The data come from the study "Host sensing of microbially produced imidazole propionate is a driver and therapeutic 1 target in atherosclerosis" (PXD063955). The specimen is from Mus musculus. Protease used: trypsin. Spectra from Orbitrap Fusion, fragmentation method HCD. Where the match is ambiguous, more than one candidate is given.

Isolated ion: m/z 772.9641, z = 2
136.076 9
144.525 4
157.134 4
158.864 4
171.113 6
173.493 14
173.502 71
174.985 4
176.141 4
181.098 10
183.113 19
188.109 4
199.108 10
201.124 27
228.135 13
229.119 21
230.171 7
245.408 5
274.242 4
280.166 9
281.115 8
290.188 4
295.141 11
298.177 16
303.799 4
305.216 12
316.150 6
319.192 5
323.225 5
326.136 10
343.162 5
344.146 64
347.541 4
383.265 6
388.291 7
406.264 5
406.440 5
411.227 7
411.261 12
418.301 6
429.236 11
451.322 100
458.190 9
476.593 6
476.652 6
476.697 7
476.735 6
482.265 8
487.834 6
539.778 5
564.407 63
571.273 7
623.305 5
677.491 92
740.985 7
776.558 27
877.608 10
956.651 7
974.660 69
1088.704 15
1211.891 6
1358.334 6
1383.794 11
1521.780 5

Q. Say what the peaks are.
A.
* 451.322 = y(1)
* 564.407 = y(2)
* 677.491 = y(3)
* 776.558 = y(4)
* 877.608 = y(5)
* 974.660 = y(6)
* 487.834 = y(6)^2
* 1088.704 = y(7)
* 229.119 = b(2)
* 344.146 = b(3)
* 571.273 = b(5)
* 956.651 = y(6)-18
* 326.136 = b(3)-18
* 201.124 = a(2)
* 316.150 = a(3)
* 171.113 = internal PT-28
* 181.098 = internal PT-18
* 199.108 = internal PT
* 228.135 = internal IN
* 280.166 = internal PTV-18
* 298.177 = internal PTV
* 343.162 = internal DIN
* 411.261 = internal PTVL
* 458.190 = internal DDIN
* 305.216 = tag ion

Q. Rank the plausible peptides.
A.
1. LDDINPTVLIK[+304.2071], probability 99%

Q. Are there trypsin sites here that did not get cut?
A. Count: 0.